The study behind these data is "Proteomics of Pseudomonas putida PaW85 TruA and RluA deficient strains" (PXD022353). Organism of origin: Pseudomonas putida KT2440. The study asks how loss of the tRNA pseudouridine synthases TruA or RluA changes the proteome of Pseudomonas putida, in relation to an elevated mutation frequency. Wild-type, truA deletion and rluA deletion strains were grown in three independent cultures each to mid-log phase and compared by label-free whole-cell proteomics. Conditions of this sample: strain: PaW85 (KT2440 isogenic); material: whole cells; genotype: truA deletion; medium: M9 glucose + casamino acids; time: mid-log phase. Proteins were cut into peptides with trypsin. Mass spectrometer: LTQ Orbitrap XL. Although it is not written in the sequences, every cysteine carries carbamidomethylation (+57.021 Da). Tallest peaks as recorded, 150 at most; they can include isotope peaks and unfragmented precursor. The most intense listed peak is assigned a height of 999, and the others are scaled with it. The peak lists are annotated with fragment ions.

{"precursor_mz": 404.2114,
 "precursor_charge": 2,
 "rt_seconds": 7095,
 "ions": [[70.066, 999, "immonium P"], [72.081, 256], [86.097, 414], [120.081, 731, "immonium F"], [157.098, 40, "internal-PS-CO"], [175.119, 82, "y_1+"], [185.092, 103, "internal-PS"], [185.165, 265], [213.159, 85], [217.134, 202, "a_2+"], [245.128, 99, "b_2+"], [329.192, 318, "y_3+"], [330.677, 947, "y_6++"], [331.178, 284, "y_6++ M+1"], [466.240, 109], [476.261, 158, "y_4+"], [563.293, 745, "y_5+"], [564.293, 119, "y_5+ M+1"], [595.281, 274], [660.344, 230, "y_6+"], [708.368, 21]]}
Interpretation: FPSFPGR (prob. 0.99)
Chemical formula: C39H54N10O9
Intensity explained: 78%
Bonds covered: 5 of 6
Neutral mass: 806.408 Da
Residues the ladder does not order: P5-G6